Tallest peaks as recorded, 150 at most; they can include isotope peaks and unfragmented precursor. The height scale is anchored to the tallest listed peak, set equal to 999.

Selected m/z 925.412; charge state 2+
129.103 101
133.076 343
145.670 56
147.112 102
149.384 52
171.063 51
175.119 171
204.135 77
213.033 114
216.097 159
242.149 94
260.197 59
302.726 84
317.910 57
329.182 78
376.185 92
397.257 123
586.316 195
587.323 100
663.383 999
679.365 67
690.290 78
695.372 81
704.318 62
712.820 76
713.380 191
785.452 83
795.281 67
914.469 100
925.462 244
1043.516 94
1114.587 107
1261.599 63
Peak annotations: 147.112 (y1 +K); 260.197 (y2 +L); 397.257 (y3 +H); 785.452 (y7); 1114.587 (y10 +AEE); 1261.599 (y11 +M(+15.99)); 129.103 (y1-H2O)
Interpretation: EDSEQM(+15.99)AEESSTLHLK
Probability correct: 90%
Other contenders: -
PTMs: oxidation on M6
Theoretical neutral mass: 1848.8047 Da
Intensity explained: 14%
Backbone bonds with an ion: 6 of 15
Protein's organism: Caenorhabditis elegans
Measured neutral mass: 1848.809 Da
Order not fixed by the main ion series: E1-Q5, A7-E9, S10-L13

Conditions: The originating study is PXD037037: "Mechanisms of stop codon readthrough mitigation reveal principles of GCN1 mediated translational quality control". The study covers Caenorhabditis elegans and Homo sapiens. Digestion enzyme: trypsin. Fragmentation by HCD; spectra measured on Q Exactive HF.